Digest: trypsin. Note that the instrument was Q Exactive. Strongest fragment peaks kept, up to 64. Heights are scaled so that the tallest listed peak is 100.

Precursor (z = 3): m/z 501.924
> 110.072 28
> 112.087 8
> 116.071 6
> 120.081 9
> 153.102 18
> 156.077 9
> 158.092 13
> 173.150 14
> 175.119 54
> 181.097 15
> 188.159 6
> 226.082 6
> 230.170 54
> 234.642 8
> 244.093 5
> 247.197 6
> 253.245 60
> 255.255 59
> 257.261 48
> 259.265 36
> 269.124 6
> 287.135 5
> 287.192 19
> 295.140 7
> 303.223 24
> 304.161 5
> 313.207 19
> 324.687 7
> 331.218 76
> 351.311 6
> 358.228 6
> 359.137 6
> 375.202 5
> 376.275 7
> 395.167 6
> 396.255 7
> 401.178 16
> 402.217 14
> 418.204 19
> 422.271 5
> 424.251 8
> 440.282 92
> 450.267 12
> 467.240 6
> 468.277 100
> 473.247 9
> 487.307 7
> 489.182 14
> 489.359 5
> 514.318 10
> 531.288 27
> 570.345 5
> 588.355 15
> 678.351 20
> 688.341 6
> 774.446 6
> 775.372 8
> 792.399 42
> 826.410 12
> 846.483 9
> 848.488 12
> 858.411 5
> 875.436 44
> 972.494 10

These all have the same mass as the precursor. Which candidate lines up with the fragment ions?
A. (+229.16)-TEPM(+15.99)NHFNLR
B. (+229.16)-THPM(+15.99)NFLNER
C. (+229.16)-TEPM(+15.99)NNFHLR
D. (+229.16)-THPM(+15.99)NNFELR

B
The number of matched b and y ions is 2 for A, 10 for B, 2 for C and 7 for D.

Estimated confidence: secure
Matched peaks: 468.277 -> b2 | 440.282 -> a2 | 331.218 -> b1 | 175.119 -> y1 | 230.170 -> tag ion | 875.436 -> y7-CH4SO | 792.399 -> y6 | 110.072 -> immonium H | 531.288 -> y4 | 303.223 -> a1 | 678.351 -> y5 | 418.204 -> y3 | 401.178 -> y3-NH3 | 158.092 -> y1-NH3 | 826.410 -> b5 | 450.267 -> b2-H2O | 972.494 -> y8-CH4SO | 120.081 -> immonium F | 775.372 -> y6-NH3 | 234.642 -> b2 2+ | 112.087 -> immonium R-NH3 | 226.082 -> internal NE-H2O | 359.137 -> internal PM(+15.99)N | 287.135 -> y2-NH3 | 375.202 -> internal NFL | 244.093 -> internal NE | 304.161 -> y2